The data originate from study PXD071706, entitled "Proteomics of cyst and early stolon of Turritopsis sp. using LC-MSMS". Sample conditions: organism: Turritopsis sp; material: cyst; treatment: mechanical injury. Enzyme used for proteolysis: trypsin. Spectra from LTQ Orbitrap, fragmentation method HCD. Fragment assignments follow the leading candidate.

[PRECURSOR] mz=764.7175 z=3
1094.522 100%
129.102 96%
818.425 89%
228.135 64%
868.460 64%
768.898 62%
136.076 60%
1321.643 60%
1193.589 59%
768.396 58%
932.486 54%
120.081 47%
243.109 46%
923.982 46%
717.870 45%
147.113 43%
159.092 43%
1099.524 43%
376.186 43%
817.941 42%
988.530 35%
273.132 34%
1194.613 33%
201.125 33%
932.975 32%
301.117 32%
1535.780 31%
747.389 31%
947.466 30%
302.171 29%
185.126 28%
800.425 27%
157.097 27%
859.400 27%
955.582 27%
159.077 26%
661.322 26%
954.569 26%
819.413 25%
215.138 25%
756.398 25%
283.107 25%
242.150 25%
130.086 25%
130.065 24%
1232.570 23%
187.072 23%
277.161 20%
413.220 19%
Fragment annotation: y1 +K = 147.113, y7 = 818.425, y8 +E = 947.466, y9 +F = 1094.522, y10 +V = 1193.589, y11 +Q = 1321.643, y11^2 = 661.322, y12^2 +I = 717.870, y13 +T = 1535.780, y13^2 = 768.396, y14^2 +V = 817.941, y15^2 +T = 868.460, y16^2 +Q = 932.486, b2 +AD = 187.072, b3 +N = 301.117, b10 = 1099.524, y1-18 = 129.102, y1-17 = 130.086, y16-17^2 = 923.982, b3-18 = 283.107, a2 = 159.077, internal-TV = 201.125, internal-TI = 215.138, internal-QV = 228.135, internal-IQ = 242.150, internal-NQ = 243.109, internal-TVT = 302.171, internal-VFE = 376.186, imm(F) = 120.081, y13^2 iso1 = 768.898
Matches:
* ADNQQTVTIQVFEGERPMTK (prob. 0.99)
PTMs: none; Molecular formula: C97H158N28O34S; Monoisotopic mass: 2291.1216 Da; Intensity explained: 71%; Backbone bonds with an ion: 13 of 19; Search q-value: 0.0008